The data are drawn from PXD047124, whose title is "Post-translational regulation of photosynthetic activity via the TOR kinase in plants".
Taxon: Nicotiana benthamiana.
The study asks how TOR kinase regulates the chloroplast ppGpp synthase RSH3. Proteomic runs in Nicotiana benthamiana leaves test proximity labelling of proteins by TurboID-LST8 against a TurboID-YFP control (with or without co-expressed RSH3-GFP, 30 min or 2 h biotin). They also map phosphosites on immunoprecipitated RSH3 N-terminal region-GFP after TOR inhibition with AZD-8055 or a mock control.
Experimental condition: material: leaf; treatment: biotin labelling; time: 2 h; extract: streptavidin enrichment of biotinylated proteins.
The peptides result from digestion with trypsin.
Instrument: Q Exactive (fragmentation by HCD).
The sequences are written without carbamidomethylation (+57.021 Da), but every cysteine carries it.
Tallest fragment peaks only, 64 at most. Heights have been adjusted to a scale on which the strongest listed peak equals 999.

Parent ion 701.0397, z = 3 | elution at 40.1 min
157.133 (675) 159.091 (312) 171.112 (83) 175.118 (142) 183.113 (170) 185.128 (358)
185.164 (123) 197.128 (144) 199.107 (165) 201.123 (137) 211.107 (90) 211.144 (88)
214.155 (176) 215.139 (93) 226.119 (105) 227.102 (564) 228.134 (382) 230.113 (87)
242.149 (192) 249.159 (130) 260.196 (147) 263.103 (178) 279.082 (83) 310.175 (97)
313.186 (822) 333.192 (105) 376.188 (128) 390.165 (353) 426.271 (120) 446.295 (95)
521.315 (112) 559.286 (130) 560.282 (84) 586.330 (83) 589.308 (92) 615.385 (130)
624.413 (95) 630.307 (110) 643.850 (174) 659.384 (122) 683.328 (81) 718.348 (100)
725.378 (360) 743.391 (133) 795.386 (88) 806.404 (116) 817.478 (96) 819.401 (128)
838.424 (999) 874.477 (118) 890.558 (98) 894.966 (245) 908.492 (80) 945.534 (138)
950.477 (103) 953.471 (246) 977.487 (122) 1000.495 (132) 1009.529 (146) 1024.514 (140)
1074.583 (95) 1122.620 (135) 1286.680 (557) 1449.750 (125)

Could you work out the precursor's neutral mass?
2100.097 Da, calculated as (m/z − 1.00728) × 3.

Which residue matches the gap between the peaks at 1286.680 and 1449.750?
Between the peaks lies a gap of 163.070, matching tyrosine (Y), for which the residue mass is 163.063.

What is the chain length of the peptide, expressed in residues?
Length: 18 residues.

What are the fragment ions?
- y2 +LK, 260.20
- y4 +SV, 446.30
- y7 +ELE, 817.48
- y11, 1286.68
- y11 2+, 643.85
- y12 +Y, 1449.75
- y12 2+, 725.38
- y14 2+ +PE, 838.42
- y15 2+ +L, 894.97
- b2 +AL, 185.13
- b3 +Q, 313.19
- b4 +L, 426.27
- y4-NH3 2+, 215.14
- y16-NH3 2+, 950.48
- b14-H2O 2+, 819.40
- a2, 157.13
- int(PE-CO), 199.11
- int(LP), 211.14
- int(LQ-CO), 214.16
- int(PE), 227.10
- int(LQ), 242.15
- int(PEY), 390.17

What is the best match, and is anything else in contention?
1. ALQLPEYPDEKELESVLK - 99%

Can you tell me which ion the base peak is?
The m/z 838.424 peak is y14 2+, meaning the last 14 residues (PEYPDEKELESVLK), charge 2+.

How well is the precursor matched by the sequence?
Theoretical m/z = 701.0403, thus error = -0.8 ppm.

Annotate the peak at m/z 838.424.
The peak at m/z 838.424 is assigned to y14 2+, which represents the last 14 residues (PEYPDEKELESVLK), charge 2+.

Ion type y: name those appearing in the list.
y2, y4, y7, y11, y12, y14 and y15.